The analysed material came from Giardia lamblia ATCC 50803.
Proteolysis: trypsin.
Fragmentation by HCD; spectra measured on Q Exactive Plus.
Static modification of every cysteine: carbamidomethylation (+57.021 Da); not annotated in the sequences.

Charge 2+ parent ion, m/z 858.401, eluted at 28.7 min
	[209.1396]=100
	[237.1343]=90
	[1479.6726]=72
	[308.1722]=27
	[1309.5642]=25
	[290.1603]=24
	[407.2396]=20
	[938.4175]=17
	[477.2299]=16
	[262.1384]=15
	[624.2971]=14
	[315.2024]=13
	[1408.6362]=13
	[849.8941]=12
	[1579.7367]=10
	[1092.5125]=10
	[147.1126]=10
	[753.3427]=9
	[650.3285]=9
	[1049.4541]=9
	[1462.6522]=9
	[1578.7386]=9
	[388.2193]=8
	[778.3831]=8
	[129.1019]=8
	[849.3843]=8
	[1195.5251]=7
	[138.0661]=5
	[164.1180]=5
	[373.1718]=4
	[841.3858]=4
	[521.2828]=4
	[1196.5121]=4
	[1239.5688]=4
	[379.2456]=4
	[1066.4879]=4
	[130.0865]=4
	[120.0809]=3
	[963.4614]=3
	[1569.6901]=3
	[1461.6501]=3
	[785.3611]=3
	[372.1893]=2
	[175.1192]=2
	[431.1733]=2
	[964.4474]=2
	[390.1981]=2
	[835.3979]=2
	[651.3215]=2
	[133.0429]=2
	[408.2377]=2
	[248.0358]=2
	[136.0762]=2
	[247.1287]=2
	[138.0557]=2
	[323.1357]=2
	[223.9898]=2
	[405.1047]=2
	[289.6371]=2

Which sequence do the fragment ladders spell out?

Taking the precursor at m/z 858.401 with its charge of 2+, we get a neutral mass of 1714.787 Da.

Start at 19.018 (water plus a proton) and follow the y series from the C-terminus:
y1 147.1126: +128.0948 = K
y2 262.1384: +115.0258 = D
y3 390.1981: +128.0597 = Q
y4 477.2299: +87.0318 = S
y5 624.2971: +147.0672 = F
y6 753.3427: +129.0456 = E
y8 938.4175: +185.0748 = a gap that may be A + N, or G + Q (this step gives no order)
y9 1066.4879: +128.0704 = Q
y10 1195.5251: +129.0372 = E
y11 1309.5642: +114.0391 = N
y12 1408.6362: +99.0720 = V
y13 1479.6726: +71.0364 = A
y14 1578.7386: +99.0660 = V
Gap between the last y ion and the whole peptide (MH+): 137.06 = H

Take a proton (1.007) as the start and read the b series from the N-terminus:
b2 237.1343: +236.1270 = a gap that may be H + V (this step gives no order)
b3 308.1722: +71.0379 = A
b4 407.2396: +99.0674 = V
b5 521.2828: +114.0432 = N
b6 650.3285: +129.0457 = E
b7 778.3831: +128.0546 = Q
b8 835.3979: +57.0148 = G
b9 963.4614: +128.0635 = Q
b10 1092.5125: +129.0511 = E
b11 1239.5688: +147.0563 = F
b(n) 1569.6901: +330.1213 = a stretch that the mass alone does not identify
From: last b ion; to: whole peptide (MH+ - H2O); difference: 128.09 = K

Result: HVAVNEQGQEFSQDK, 1714.791 Da (calculated).

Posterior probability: 99%
Explained peaks:
120.0809  immonium F
129.1019  y1-H2O
130.0865  y1-NH3
147.1126  y1
209.1396  a2
237.1343  b2
262.1384  y2
290.1603  b3-H2O
308.1722  b3
372.1893  y3-H2O
373.1718  y3-NH3
379.2456  a4
390.1981  y3
407.2396  b4
477.2299  y4
521.2828  b5
624.2971  y5
650.3285  b6
753.3427  y6
778.3831  b7
835.3979  b8
849.8941  precursor-NH3++
938.4175  y8
963.4614  b9
1049.4541  y9-NH3
1066.4879  y9
1092.5125  b10
1195.5251  y10
1239.5688  b11
1309.5642  y11
1408.6362  y12
1461.6501  y13-H2O
1462.6522  y13-NH3
1479.6726  y13
1569.6901  b14
1578.7386  y14
1579.7367  y14 isotope